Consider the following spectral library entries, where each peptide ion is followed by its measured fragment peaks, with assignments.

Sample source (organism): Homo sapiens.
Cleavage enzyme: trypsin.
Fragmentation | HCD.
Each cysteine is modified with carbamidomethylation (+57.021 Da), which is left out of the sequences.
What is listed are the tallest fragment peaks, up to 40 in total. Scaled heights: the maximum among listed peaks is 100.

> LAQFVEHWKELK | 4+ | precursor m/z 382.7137
110.071 31 Imm-H
120.081 100 Imm-F
129.102 73 y1-H2O
130.086 48 y1-NH3
147.113 68 y1
157.133 45 a2
159.092 21 Imm-W
166.050 14
175.119 17
183.076 30
185.129 19 b2
200.103 37 int AQ
219.149 46 int FV-CO
221.103 17
231.113 41
247.144 17 int FV
249.098 28 int EH-H2O
260.196 66 y2
267.108 31 int EH
298.155 14
313.187 36 b3
315.181 15 int WK
324.146 14 int HW
371.228 30 y3-H2O
389.238 25 y3
420.739 52 y6(2+)
444.224 17 int WKE
476.256 37 y7-H2O(2+)
485.261 21 y7(2+)
517.334 35 y4
534.795 24 y8(2+)
557.309 13 int WKEL
581.284 12 int EHWK
608.329 26 y9(2+)
624.277 14
663.845 22 y10-NH3(2+)
692.317 18
703.413 55 y5
710.319 14
840.471 28 y6
Match confidence: 0.99

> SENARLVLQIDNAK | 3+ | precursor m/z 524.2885
102.056 33 Imm-E
110.072 65
120.081 100
126.055 29
129.102 39 y1-H2O
130.086 26 y1-NH3
136.076 36
147.113 47 y1
154.050 26
171.077 29
171.150 26
175.119 46
185.165 58 int LV-CO
189.087 93 a2
213.160 28 int LV
217.082 48 b2
218.150 23 y2
240.098 29
332.193 38 y3
371.716 24
447.220 49 y4
453.565 28
497.771 26 b9-NH3(2+)
548.231 82
558.264 37 b5
560.304 89 y5
628.621 25
661.315 29
669.381 26 y12-NH3(2+)
671.343 82 b6
677.894 79 y12(2+)
688.362 47 y6
742.424 41 a7
770.416 78 b7
801.446 44 y7
808.383 25
836.451 75
857.476 29
883.497 29 b8
935.422 52
Match confidence: 0.90

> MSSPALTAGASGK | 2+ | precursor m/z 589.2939
104.053 46 Imm-M
129.102 16 y1-H2O
141.101 17 int PA-CO
146.062 16
147.112 15 y1
157.096 21 int SP-CO
169.096 37 int PA
173.127 13
175.118 21
181.060 16
185.091 21 int SP
191.084 28 a2
201.068 24 b2-H2O
204.133 12 y2
217.136 10
219.078 23 b2
228.133 9
238.117 42 int SPA-H2O
256.127 21 int SPA
262.084 17
272.170 100
282.180 13 int PAL
288.099 46 b3-H2O
291.164 15 y3
306.109 10 b3
370.685 22
419.223 28 y5
427.738 9 y10-H2O(2+)
436.743 87 y10(2+)
471.253 35 y11-H2O(2+)
480.259 15 y11(2+)
490.259 34 y6
591.306 73 y7
643.311 11
704.390 68 y8
740.365 15
775.426 38 y9
872.478 72 y10
959.511 24 y11
1046.542 22 y12
Match confidence: 0.99

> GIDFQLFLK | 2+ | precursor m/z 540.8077
120.081 17 Imm-F
129.102 3 y1-H2O
130.086 5 y1-NH3
143.118 100 a2
147.113 10 y1
171.113 22 b2
235.107 8 int DF-CO
255.019 3
260.196 7 y2
261.159 3 int LF
263.102 2 int DF
273.030 3
276.135 4 int FQ
284.009 12
286.139 12 b3
287.172 7
315.039 4
363.199 5
389.217 5 int FQL
391.159 11 int DFQ
407.264 11 y3
455.965 2
464.957 12
465.953 6
496.995 7
504.242 15 int IDFQ
520.348 11 y4
545.291 2
573.336 15
631.382 2 y5-NH3
644.376 2
648.411 9 y5
649.401 5
651.312 7
676.325 4
795.473 14 y6
830.402 5
893.490 2
910.500 54 y7
1101.173 2
Match confidence: 0.99